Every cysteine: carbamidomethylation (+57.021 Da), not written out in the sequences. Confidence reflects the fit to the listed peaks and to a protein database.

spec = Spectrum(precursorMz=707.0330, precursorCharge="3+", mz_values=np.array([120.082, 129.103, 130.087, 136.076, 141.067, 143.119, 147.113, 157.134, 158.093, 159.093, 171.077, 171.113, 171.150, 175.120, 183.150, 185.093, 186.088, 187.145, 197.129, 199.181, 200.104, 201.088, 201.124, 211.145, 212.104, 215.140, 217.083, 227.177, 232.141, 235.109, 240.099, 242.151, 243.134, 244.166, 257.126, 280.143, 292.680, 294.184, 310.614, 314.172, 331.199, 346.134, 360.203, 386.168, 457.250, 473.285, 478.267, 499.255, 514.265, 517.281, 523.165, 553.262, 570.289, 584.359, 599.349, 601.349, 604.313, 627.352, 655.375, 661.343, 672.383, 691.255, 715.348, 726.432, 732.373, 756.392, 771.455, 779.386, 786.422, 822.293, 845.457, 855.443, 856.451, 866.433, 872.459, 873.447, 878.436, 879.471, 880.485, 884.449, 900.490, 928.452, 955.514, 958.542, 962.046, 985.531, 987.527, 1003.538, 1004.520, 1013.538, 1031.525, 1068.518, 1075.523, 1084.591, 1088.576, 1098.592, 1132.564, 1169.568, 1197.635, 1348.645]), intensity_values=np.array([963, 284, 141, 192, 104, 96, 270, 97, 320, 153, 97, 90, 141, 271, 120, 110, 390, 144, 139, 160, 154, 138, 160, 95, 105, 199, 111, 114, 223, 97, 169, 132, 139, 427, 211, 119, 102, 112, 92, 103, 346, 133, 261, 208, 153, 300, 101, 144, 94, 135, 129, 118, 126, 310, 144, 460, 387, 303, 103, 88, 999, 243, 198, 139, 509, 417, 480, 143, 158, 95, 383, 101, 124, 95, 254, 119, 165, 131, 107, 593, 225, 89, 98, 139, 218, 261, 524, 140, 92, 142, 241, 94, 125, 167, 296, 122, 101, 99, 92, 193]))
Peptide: ERDLLEQFTSEVAQLQGR, probability 0.99
Calculated mass: 2118.0705 Da
Precursor mass error: +3.1 ppm
Matched intensity: 38%
Bonds covered: 14 of 17
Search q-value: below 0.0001
Precursor neutral mass: 2118.077 Da
Stretches of unproven order: E1-L4
Peak annotations: 120.082 (imm. F), 158.093 (y1-NH3), 175.120 (y1), 232.141 (y2), 314.172 (b5++), 360.203 (y3), 473.285 (y4), 514.265 (b4), 601.349 (y5), 627.352 (b5), 672.383 (y6), 715.348 (b12-H2O++), 756.392 (b6), 771.455 (y7), 856.451 (a7), 866.433 (b7-H2O), 884.449 (b7), 900.490 (y8), 987.527 (y9), 1031.525 (b8), 1088.576 (y10), 1132.564 (b9), 1348.645 (b11)

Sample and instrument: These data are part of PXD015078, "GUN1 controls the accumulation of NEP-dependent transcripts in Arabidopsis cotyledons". The sample was prepared from Arabidopsis thaliana. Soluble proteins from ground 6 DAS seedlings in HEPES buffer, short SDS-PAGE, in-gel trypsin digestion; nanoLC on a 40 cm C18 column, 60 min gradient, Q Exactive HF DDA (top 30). Sample conditions: strain: Col-0; genotype: wild type; material: seedlings (cotyledons); treatment: none (no lincomycin); time: 6 days after sowing; extract: soluble protein fraction. Proteolysis was carried out with trypsin.